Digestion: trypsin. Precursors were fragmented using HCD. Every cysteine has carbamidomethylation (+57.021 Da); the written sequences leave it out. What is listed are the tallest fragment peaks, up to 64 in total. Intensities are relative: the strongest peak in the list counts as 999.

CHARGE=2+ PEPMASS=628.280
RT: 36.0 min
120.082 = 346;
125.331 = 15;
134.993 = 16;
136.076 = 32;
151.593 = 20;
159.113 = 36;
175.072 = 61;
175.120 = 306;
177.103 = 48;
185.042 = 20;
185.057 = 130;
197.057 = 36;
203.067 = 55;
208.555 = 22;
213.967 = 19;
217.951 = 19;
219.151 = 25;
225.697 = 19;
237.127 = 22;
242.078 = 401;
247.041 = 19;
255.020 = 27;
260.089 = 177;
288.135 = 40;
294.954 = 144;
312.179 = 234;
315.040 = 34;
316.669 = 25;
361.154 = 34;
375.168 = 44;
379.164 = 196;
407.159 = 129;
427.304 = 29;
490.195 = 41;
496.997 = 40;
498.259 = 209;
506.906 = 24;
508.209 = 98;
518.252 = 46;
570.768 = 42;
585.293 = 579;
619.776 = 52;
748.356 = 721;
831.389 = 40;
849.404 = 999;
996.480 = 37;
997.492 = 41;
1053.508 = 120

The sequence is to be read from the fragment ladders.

Precursor (2+) at m/z 628.280: neutral mass 1254.545 Da.

With water plus a proton (19.018) as the starting point, the y ladder from the C-terminus reads:
y1 175.120: +156.102 = R
y2 312.179: +137.059 = H
y3 498.259: +186.080 = W
y4 585.293: +87.034 = S
y5 748.356: +163.063 = Y
y6 849.404: +101.048 = T
y7 996.480: +147.076 = F
Interval from the last y ion to the full peptide (MH+): 259.07 = an unread stretch

b ions, from the N-terminus, starting at a proton (1.007):
b2 203.067: +202.060 = a mass that would fit A + M, or D + S
b3 260.089: +57.022 = G
b4 407.159: +147.070 = F
b5 508.209: +101.050 = T

Result: [202.060 Da]GFTYSWHR, incomplete where a mass is shown.

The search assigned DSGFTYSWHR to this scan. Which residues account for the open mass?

202.060: DS, 202.059 by calculation
Peptide mass: 1254.542 Da (calculated).

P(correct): 0.99
Fragment matches: y1 = 175.12, y2 = 312.18, y3 = 498.26, y4 = 585.29, y5 = 748.36, y6 = 849.40, y7 = 996.48, y9++ = 570.77, b2 = 203.07, b3 = 260.09, b4 = 407.16, b5 = 508.21, y6-H2O = 831.39, y8-H2O++ = 518.25, b2-H2O = 185.06, b3-H2O = 242.08, b5-H2O = 490.20, a2 = 175.07, a4 = 379.16, F immonium = 120.08, Y immonium = 136.08, y7 M+1 = 997.49